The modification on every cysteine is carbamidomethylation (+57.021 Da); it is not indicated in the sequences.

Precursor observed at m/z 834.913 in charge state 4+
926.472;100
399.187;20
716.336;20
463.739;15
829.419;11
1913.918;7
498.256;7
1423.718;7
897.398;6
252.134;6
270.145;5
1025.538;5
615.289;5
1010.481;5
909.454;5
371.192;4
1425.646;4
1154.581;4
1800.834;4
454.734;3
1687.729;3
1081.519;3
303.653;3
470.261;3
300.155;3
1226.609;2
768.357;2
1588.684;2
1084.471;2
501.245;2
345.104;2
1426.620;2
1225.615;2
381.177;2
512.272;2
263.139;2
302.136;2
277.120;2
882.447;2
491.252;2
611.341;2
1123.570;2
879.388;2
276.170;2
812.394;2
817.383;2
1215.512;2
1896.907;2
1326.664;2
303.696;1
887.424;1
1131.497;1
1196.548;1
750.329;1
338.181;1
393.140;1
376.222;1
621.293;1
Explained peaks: 338.181 is y2; 501.245 is y3; 615.289 is y4; 716.336 is y5; 829.419 is y6; 926.472 is y7; 463.739 is y7 2+; 1025.538 is y8; 1154.581 is y9; 1225.615 is y10; 1326.664 is y11; 1423.718 is y12; 276.170 is b2; 621.293 is b5; 768.357 is b6; 897.398 is b7; 1010.481 is b8; 1081.519 is b9; 1196.548 is b10; 1588.684 is b13; 1687.729 is b14; 1800.834 is b15; 1913.918 is b16; 812.394 is y6-NH3; 909.454 is y7-NH3; 454.734 is y7-H2O 2+; 879.388 is b7-H2O; 1896.907 is b16-NH3; 252.134 is PTA-H2O internal; 263.139 is YV internal; 270.145 is PTA internal; 277.120 is FE internal; 300.155 is LAD internal; 302.136 is TAE internal; 345.104 is DND internal; 376.222 is YVL internal; 393.140 is NDY internal; 399.187 is PTAE internal; 491.252 is TFEL internal; 498.256 is PTAEV internal; 1226.609 is y10 iso1
Suggested sequence: FKEDTFELADNDYVLIPTAEVPLTNYYR (near certain)
PTMs: none
Monoisotopic mass: 3335.6238 Da
Bonds covered: 21 of 27
From protein: Serine--tRNA ligase (serS, Q8DSB7)
Protein positions: 213-240
Precursor neutral mass: 3335.623 Da
Order taken from the database: F1-K2, E3-T5, N11-Y13, Y27-R28

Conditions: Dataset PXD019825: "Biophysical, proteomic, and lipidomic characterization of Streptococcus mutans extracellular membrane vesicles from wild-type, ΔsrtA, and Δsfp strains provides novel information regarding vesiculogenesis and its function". The material is from Streptococcus mutans serotype C. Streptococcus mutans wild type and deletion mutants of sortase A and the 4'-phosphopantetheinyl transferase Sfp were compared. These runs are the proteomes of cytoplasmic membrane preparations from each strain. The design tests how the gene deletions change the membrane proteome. Sample conditions: material: cytoplasmic membrane; medium: Terleckyj defined medium; genotype: wild type. The digest was prepared with trypsin. Mass spectrometer used: Q Exactive HF.